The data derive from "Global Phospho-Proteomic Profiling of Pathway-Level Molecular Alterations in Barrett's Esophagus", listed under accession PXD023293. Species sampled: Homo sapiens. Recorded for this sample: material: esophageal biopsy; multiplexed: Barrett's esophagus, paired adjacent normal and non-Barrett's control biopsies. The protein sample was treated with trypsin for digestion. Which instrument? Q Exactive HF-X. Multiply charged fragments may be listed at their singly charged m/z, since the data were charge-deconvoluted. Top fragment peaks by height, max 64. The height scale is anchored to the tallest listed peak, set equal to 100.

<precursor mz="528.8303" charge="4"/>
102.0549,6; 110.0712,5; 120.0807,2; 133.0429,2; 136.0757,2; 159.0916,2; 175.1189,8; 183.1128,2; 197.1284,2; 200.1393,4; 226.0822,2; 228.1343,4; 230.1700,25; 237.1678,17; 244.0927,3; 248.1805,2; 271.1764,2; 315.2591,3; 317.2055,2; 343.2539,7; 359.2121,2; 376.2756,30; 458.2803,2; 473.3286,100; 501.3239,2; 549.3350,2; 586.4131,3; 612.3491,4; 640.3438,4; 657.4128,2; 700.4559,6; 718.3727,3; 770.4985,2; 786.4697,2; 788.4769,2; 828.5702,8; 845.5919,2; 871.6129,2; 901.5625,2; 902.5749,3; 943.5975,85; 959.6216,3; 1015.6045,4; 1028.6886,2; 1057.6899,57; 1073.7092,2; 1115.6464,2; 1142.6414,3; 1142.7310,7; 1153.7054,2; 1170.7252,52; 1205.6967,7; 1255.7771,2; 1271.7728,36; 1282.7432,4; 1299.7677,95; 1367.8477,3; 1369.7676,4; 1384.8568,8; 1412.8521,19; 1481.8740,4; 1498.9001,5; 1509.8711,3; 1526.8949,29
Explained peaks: y1 (376.2756); y2 (473.3286); y2(2+) (237.1678); y3 (586.4131); y4 (700.4559); b1 (343.2539); b3 (828.5702); b4 (943.5975); b6 (1170.7252); b7 (1299.7677); b8 (1412.8521); b9 (1526.8949); b6-17 (1153.7054); b7-17 (1282.7432); b9-17 (1509.8711); a1 (315.2591); a6 (1142.7310); a7 (1271.7728); a8 (1384.8568); a9 (1498.9001); internal IN-28 (200.1393); internal NE-18 (226.0822); internal IN (228.1343); internal NE (244.0927); immonium E (102.0549); cleaved tag (230.1700)
Leading candidate: [TMT6plex]-IQK[TMT6plex]DINELNLPK[TMT6plex]
Certainty: very strong
Modifications: a TMT 6/10/11-plex tag on the N-terminus, a TMT 6/10/11-plex tag on K3 and a TMT 6/10/11-plex tag on K12; Molecular formula: C87[13C]12H169N20[15N]3O26; Calculated monoisotopic mass: 2111.2923 Da; Error: -0.1 ppm; Intensity explained: 78%; Cleavages seen: 9 of 11; Protein match: NEDD8-conjugating enzyme Ubc12 (UBE2M, P61081); Position in protein: 34-45; Species: Homo sapiens; Observed mass: 2111.292 Da